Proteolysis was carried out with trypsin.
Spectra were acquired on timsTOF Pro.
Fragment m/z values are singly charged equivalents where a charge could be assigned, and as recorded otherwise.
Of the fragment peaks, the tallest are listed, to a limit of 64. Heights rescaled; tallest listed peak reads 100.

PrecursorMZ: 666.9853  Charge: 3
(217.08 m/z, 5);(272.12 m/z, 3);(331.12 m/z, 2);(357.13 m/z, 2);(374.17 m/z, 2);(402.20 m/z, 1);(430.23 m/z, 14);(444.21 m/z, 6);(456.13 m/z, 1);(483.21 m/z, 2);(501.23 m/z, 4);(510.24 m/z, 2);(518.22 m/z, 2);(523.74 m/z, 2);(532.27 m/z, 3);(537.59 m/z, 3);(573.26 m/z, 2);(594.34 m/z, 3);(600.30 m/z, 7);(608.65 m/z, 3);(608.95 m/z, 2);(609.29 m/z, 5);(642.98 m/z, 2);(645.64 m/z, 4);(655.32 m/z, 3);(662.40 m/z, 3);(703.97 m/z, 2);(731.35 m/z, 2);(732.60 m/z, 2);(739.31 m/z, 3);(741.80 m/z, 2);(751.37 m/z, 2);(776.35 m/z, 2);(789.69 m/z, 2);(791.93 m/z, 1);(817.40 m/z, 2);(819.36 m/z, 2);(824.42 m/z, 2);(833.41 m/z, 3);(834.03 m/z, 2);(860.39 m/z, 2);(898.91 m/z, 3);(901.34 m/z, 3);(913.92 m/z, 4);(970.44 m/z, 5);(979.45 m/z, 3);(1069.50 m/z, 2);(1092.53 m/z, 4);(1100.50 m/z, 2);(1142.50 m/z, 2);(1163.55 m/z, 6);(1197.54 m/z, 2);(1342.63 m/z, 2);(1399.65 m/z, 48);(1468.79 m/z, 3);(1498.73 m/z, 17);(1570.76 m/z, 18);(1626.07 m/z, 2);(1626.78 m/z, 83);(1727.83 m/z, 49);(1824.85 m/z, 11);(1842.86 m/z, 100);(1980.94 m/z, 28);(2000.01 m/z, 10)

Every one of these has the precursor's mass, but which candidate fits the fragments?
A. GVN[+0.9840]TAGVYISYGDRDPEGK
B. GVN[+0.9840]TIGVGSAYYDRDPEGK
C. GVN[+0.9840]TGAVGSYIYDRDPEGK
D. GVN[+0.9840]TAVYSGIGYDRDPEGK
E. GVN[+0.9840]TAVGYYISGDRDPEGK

Option C: GVN[+0.9840]TGAVGSYIYDRDPEGK.

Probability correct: 95%
Assigned peaks: 1842.86 (y17), 1626.78 (y15), 1727.83 (y16), 1399.65 (y12), 1498.73 (y13), 430.23 (y4), 1824.85 (y17-H2O), 600.30 (b7), 217.08 (int(N[+0.9840]T)), 1092.53 (y9), 501.23 (b6), 272.12 (b3), 979.45 (y8), 776.35 (b15-H2O++), 483.21 (b6-H2O), 1342.63 (y11)